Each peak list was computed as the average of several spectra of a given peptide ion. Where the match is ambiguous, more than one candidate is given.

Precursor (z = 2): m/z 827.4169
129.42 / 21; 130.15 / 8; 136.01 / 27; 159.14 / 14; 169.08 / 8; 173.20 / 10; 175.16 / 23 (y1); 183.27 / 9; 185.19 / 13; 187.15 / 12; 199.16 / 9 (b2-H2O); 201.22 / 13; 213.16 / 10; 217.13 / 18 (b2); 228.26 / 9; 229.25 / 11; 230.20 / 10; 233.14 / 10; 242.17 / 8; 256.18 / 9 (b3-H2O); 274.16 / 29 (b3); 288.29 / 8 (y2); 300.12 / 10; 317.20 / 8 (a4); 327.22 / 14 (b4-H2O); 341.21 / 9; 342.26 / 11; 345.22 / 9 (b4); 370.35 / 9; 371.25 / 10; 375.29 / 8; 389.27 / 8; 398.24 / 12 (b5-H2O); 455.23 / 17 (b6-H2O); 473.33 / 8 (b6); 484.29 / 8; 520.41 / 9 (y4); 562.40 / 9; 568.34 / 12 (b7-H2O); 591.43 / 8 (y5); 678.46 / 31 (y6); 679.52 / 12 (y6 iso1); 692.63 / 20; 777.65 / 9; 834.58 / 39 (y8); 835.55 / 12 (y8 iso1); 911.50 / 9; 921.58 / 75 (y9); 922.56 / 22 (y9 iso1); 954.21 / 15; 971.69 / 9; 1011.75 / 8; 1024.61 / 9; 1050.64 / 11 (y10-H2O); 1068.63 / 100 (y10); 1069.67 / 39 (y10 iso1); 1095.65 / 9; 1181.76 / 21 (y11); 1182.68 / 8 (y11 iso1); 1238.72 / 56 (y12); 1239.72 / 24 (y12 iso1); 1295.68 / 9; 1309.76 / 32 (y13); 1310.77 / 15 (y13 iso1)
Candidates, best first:
* SEGAAGLFSGVSATMLR (prob. 99%)
PTMs: none
Calculated mass: 1652.8192 Da
Explained intensity: 65%
Bonds covered: 13 of 16
Residues whose order the peaks leave open: S1-E2, G10-V11, T14-M15

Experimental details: Sample from Zea mays. Fragmentation type: HCD. Fragments were measured at unit resolution, so match them within 0.5 m/z.